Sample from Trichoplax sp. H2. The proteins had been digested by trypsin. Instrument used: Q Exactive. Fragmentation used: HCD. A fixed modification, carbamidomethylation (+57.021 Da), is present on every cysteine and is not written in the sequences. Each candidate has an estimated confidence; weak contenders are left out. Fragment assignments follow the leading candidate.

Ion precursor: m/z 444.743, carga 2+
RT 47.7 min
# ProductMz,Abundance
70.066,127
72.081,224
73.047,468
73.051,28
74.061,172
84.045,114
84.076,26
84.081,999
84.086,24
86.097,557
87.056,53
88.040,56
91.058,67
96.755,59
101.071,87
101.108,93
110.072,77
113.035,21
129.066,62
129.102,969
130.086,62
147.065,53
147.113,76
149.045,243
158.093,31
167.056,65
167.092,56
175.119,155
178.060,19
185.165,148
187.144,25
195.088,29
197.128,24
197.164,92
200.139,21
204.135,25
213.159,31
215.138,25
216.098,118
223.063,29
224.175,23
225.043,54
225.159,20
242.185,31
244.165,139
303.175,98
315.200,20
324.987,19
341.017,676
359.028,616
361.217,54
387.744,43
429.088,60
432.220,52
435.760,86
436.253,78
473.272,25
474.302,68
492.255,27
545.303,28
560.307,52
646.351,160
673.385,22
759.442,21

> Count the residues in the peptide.
9 residues in total.

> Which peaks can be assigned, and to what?
70.066: Imm-P
74.061: a1+
84.081: Imm-K-NH3
86.097: Imm-L/I
87.056: Imm-N
101.108: Imm-K
129.102: y1-H2O+
130.086: y1-NH3+
147.113: y1+
216.098: b2+
244.165: y2+
315.200: y3+
473.272: y5+
560.307: y6+
673.385: y7+

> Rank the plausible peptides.
TNLSSAAPK
ID confidence: very strong, 99%

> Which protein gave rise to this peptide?
Dynein light intermediate chain (TRIADDRAFT_52490, B3RIQ6, Trichoplax adhaerens), residues 372 to 380.

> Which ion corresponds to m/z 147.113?
Ion: y1+. m/z: 147.113. Corresponds to the last residue (K), charge 1+.

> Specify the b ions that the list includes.
b2.